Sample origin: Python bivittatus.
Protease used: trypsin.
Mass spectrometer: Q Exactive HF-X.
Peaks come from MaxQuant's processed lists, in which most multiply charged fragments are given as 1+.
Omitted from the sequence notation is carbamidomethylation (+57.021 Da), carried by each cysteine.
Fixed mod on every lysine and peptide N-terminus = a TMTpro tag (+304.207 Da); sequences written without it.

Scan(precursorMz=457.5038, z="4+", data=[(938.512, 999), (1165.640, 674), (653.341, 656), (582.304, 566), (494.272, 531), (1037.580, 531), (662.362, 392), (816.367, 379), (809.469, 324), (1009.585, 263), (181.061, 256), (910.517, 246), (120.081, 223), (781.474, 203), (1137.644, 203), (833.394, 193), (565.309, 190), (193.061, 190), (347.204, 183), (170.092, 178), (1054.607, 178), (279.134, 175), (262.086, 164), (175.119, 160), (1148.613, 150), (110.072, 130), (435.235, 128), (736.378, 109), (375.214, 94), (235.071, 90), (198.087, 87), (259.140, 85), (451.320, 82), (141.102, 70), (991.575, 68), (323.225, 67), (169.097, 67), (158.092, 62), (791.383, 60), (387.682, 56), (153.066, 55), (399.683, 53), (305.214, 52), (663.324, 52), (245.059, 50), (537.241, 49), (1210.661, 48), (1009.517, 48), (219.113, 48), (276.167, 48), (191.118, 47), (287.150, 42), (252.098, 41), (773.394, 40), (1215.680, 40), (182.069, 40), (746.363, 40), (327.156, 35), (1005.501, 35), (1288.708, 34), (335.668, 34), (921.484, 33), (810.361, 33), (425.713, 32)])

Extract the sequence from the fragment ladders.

Precursor: m/z 457.5038; charge: 4+; neutral mass: 1825.986 Da.

y ions read from the C-terminal end; the starting point is water plus a proton (19.018):
y1 175.119: +156.101 = R
y2 276.167: +101.048 = T
y3 347.204: +71.037 = A
y4 494.272: +147.068 = F
y5 565.309: +71.037 = A
y6 662.362: +97.053 = P
Delta (MH+ - last y): 1164.63 = a gap (residues unknown)

b series | from N-terminus | start H+ (1.007):
b(n) 809.469: +808.462 = a gap (residues unknown)
b(n) 938.512: +129.043 = E
b(n) 1037.580: +99.068 = V
b(n) 1165.640: +128.060 = Q

What the steps support is [808.462 Da]EVQPAFATR; they leave the rest open.

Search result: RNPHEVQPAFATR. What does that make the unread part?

808.462 = [+304.2071]-RNPH (calculated 808.463)
Its calculated mass is 1825.987 Da, and the precursor gives 1825.986.

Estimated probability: 99%
Peak annotations: [(110.072, "immonium H"), (120.081, "immonium F"), (141.102, "internal-PA-CO"), (158.092, "y1-NH3"), (169.097, "internal-PA"), (175.119, "y1"), (191.118, "internal-AF-CO"), (219.113, "internal-AF"), (259.140, "y2-NH3"), (276.167, "y2"), (305.214, "tag ion"), (347.204, "y3"), (494.272, "y4"), (565.309, "y5"), (662.362, "y6"), (773.394, "y7-NH3"), (781.474, "a4"), (809.469, "b4"), (910.517, "a5"), (921.484, "b5-NH3"), (938.512, "b5"), (1009.585, "a6"), (1037.580, "b6"), (1137.644, "a7"), (1148.613, "b7-NH3"), (1165.640, "b7")]